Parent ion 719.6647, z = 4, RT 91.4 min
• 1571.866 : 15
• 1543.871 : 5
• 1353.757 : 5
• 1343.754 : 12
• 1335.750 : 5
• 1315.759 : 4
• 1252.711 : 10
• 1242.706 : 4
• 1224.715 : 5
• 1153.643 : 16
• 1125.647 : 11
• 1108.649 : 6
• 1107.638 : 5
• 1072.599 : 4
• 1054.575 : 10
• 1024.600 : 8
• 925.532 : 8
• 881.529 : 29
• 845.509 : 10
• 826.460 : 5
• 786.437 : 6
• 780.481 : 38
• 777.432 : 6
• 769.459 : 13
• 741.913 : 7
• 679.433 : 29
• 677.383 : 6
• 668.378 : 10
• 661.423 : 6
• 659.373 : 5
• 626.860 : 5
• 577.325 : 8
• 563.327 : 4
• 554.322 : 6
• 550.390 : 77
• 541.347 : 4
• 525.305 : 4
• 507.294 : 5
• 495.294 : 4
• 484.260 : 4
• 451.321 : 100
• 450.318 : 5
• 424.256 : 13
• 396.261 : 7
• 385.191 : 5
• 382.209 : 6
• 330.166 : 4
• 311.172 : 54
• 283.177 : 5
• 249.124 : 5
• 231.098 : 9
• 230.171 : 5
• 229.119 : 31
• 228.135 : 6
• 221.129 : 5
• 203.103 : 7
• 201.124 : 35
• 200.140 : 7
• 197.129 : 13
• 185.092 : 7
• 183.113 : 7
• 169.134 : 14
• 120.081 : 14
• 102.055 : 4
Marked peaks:
451.321  y1+
550.390  y2+
679.433  y3+
780.481  y4+
881.529  y5+
1108.649  y7+
229.119  b2+
330.166  b3+
769.459  b7+
1054.575  b10+
1153.643  b11+
577.325  b11++
1252.711  b12+
626.860  b12++
1353.757  b13+
677.383  b13++
1571.866  b15+
786.437  b15++
661.423  y3-H2O+
1315.759  y22-NH3++
1335.750  b13-H2O+
668.378  b13-H2O++
741.913  b14-H2O++
777.432  b15-H2O++
201.124  a2+
1125.647  a11+
1224.715  a12+
1543.871  a15+
169.134  int PV-CO
185.092  int TT-H2O
197.129  int PV
200.140  int NI-CO
203.103  int TT
221.129  int TF-CO
228.135  int NI
231.098  int ET
249.124  int TF
311.172  int PVN
382.209  int APVN
385.191  int PGMV
424.256  int PVNI
484.260  int PGMVV
525.305  int PVNIT
102.055  imm(E)
120.081  imm(F)
Plausible peptides: {"VETGILRPGMVVTFAPVNITTEVK[TMTpro]": "99%"}
Modified residues: a TMTpro tag on K24
Monoisotopic mass: 2874.6213 Da
Mass error: +2.9 ppm
Bond coverage: 14 of 23
Protein match: Elongation factor 1-alpha 2 (Eef1a2, P62631)
Protein positions: 267-290
Species: Mus musculus
Stretches of unproven order: V1-E2, G4-R7, P8-M10, F14-A15, P16-V17, N18-I19

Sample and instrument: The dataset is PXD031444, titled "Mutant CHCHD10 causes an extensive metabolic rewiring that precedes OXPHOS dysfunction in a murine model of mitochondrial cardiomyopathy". Sample: Mus musculus. Conditions of this sample: material: heart. Digestion was done with trypsin. Spectra from Orbitrap Fusion Lumos, fragmentation method HCD.